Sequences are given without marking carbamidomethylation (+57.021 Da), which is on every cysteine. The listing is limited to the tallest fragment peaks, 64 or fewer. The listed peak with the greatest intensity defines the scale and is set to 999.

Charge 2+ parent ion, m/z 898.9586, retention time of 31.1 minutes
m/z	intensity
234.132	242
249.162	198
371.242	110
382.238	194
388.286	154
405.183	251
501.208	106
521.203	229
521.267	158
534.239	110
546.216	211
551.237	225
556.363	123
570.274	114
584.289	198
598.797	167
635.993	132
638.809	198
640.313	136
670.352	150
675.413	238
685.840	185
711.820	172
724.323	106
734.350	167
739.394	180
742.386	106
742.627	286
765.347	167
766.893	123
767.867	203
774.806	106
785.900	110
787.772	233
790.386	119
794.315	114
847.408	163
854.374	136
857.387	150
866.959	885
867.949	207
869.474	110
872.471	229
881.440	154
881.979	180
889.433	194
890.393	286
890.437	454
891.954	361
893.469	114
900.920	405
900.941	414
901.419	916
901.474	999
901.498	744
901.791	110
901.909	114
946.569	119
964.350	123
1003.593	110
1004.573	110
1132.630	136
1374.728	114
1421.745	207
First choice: LSDTM[Oxidation]TEGTVATWLKK [0.90]
PTMs: oxidation on M5
Chemical formula: C78H129N19O27S
Monoisotopic mass: 1795.9026 Da
Share of listed intensity explained: 18%
Backbone bonds with an ion: 5 of 15
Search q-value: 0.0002
Order not fixed by the main ion series: L1-T6, T9-A11, T12-W13, L14-K16
Assigned peaks: 866.959 -> prec-CH4SO^2; 890.437 -> prec-NH3^2; 675.413 -> y5; 546.216 -> b5-H2O; 388.286 -> y3; 1132.630 -> y10; 790.386 -> y14-NH3^2; 946.569 -> y8; 794.315 -> b7; 1003.593 -> y9

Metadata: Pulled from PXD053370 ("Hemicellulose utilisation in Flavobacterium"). Sample organism: Flavobacterium sp. F52. Experimental condition: material: whole cells; medium: minimal A medium with glucose. Digestion: trypsin. Spectrometer: Orbitrap Fusion.